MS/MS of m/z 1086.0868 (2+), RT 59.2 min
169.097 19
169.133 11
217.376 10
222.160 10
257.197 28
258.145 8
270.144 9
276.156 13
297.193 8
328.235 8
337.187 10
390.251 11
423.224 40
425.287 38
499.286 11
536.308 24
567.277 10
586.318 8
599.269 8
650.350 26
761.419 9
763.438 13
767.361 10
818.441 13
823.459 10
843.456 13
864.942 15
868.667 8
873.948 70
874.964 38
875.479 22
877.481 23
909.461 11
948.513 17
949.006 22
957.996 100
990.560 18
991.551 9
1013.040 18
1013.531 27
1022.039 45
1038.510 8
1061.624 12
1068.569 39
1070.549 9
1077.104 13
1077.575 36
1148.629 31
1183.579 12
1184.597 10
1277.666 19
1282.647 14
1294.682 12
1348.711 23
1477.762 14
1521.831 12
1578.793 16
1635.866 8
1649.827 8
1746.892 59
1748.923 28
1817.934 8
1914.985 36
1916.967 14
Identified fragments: y2+ +EK = 276.156, y3+ +F = 423.224, y4+ +L = 536.308, y5+ +N = 650.350, y6+ +L = 763.438, y7+ +N = 877.481, y8+ +L = 990.560, y10+ +SA = 1148.629, y11+ +E = 1277.666, y12+ +A = 1348.711, y13+ +E = 1477.762, y14+ +T = 1578.793, y15+ +A = 1649.827, y16+ +P = 1746.892, y16++ = 873.948, y17+ +A = 1817.934, y17++ = 909.461, y18+ +P = 1914.985, y18++ = 957.996, y19++ +K = 1022.039, b2+ +KK = 257.197, b4+ +PA = 425.287, b8+ = 823.459, b13+ = 1294.682, b15+ +NL = 1521.831, b15++ = 761.419, b16+ +N = 1635.866, b16++ = 818.441, b17+ +L = 1748.923, b17++ = 874.964, b18++ +F = 948.513, b19++ +E = 1013.040, y2-H2O+ = 258.145, y16-H2O++ = 864.942, y18-H2O++ = 949.006, y19-NH3++ = 1013.531, parent-H2O++ = 1077.104, parent-NH3++ = 1077.575, int(PA) = 169.097, int(PAT) = 270.144, int(KPA) = 297.193, int(PAPA) = 337.187, int(PAPATE) = 567.277, int(PATEAE) = 599.269
Proposed peptide: KKPAPATEAESALNLNLFEK
Probability correct: 0.99
Mods: none | Calculated monoisotopic mass: 2170.1634 Da | Precursor mass error: -2.0 ppm | Intensity explained: 80% | Backbone bonds with an ion: 18 of 19 | Protein's organism: Mus musculus | Measured neutral mass: 2170.159 Da

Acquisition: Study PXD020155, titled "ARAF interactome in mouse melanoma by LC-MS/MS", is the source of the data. Sample source (organism): Mus musculus. The sample: strain: NRAS-mutated mouse melanoma cells; material: cultured melanoma cells; medium: HAM F-12 with 10% fetal bovine serum; extract: anti-ARAF immunoprecipitation, on-bead tryptic digest. Enzyme used for proteolysis: trypsin. The instrument was Q Exactive HF-X, and the fragmentation method was HCD.